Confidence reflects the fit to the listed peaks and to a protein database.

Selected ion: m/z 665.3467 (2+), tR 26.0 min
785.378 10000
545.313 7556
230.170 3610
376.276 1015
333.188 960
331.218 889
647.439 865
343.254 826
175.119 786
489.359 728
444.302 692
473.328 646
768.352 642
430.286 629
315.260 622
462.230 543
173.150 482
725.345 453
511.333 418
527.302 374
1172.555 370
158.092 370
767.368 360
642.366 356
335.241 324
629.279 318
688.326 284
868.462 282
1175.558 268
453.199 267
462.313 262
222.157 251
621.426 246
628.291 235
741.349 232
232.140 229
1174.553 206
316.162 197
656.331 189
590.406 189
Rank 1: (+229.16)-LSDPPEETGR
Certainty: 99%
Other contenders: none found
Modified residues: a TMT 6/10/11-plex tag on the N-terminus | Formula: C53[13C]4H93N14[15N]O21 | Matched intensity: 76% | Neutral mass: 1328.679 Da | Order taken from the database: P5-E6
Ion assignments: 158.092 = y1-NH3; 175.119 = y1; 230.170 = whole tag; 232.140 = y2; 315.260 = a1; 316.162 = y3-NH3; 333.188 = y3; 343.254 = b1; 430.286 = b2; 453.199 = int(PPEE); 462.230 = y4; 527.302 = b3-H2O; 545.313 = b3; 642.366 = b4; 688.326 = y6; 767.368 = y7-H2O; 768.352 = y7-NH3; 785.378 = y7; 868.462 = b6

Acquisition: The sample originates from Rattus norvegicus. The digestion used trypsin. How were the spectra acquired? On Q Exactive, using HCD.